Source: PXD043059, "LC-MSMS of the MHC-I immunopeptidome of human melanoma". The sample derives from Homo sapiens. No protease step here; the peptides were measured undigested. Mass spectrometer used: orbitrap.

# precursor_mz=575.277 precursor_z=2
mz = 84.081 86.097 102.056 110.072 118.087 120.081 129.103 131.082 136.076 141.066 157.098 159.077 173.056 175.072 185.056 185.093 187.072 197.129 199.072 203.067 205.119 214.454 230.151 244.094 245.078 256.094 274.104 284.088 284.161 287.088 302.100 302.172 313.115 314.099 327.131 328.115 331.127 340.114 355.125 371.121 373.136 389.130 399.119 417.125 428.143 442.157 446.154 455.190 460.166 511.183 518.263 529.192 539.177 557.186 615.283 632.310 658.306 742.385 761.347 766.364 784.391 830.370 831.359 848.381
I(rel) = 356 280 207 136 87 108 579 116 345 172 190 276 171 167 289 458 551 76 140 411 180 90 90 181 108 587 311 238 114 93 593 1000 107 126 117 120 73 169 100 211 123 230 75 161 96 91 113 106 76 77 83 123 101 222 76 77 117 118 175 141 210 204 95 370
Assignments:
84.081 Imm-K-17
86.097 Imm-L/I
102.056 Imm-E
118.087 y1
205.119 y2
284.161 y3-18
302.172 y3
313.115 int. NES-18
331.127 int. NES
355.125 int. ENE-18
373.136 int. ENE
460.166 int. ENES
518.263 b4
615.283 b5-17
632.310 b5
761.347 b6
784.391 b7-64
830.370 b7-18
831.359 b7-17
848.381 b7
Best candidate: KM[Oxidation]IENESPSV
How sure: firm
PTMs: oxidation on M2 | Calculated mass: 1148.5383 Da | Matched intensity: 31% | Backbone bonds with an ion: 6 of 9 | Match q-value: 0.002 | Organism: Homo sapiens